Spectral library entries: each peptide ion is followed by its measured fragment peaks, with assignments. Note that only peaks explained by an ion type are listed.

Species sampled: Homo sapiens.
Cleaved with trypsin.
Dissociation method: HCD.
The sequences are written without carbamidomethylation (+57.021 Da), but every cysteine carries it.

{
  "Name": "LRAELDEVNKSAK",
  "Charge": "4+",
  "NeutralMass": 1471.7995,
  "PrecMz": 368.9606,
  "mz_values": [102.056,129.103,130.087,147.114,253.167,270.194,305.184,379.219,442.281,445.734,470.275,547.326,646.394],
  "intensity_values": [305,670,227,308,307,317,207,271,222,346,999,362,273],
  "ion": ["Imm-E","y1-H2O","y1-NH3","y1","b2-NH3","b2","y3","y7-H2O^2","a4","y8^2","b4","y5","y6"]
}
P(correct): 99%

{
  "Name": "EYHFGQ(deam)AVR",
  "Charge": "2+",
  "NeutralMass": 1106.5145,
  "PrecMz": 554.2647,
  "mz_values": [110.072,120.081,136.076,158.093,175.119,257.140,265.119,285.135,301.129,345.225,408.212,412.162,430.172,474.266,489.744,531.289,545.260,559.230,577.241,661.331,678.358,815.417,816.332,834.340],
  "intensity_values": [757,25,109,41,181,90,201,127,69,95,799,305,311,41,105,660,410,34,29,25,999,264,27,27],
  "ion": ["Imm-H","Imm-F","Imm-Y","y1-NH3","y1","internal-HF-CO","a2","internal-HF","internal-YH","y3","y7^2","b3-H2O","b3","y4","y8^2","y5","prec-H2O^2","b4-H2O","b4","y6-NH3","y6","y7","b7-H2O","b7"]
}
P(correct): 99%

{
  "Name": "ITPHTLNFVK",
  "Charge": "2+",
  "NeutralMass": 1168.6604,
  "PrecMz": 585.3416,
  "mz_values": [110.072,120.082,129.103,130.087,147.114,187.145,207.126,215.140,235.121,239.115,246.183,393.255,420.743,429.749,469.270,476.254,478.275,507.294,563.295,620.384,703.417,710.366,721.429,858.490,955.544],
  "intensity_values": [238,171,257,234,320,294,96,150,999,75,117,69,216,310,247,100,273,105,72,150,154,165,685,191,366],
  "ion": ["Imm-H","Imm-F","y1-H2O","y1-NH3","y1","a2","internal-PH-CO","b2","internal-PH","internal-HT","y2","y3","y7-H2O^2","y7^2","y8-H2O^2","internal-TLNF","y8^2","y4","internal-PHTLN","y5","y6-H2O","internal-PHTLNF","y6","y7","y8"]
}
P(correct): 99%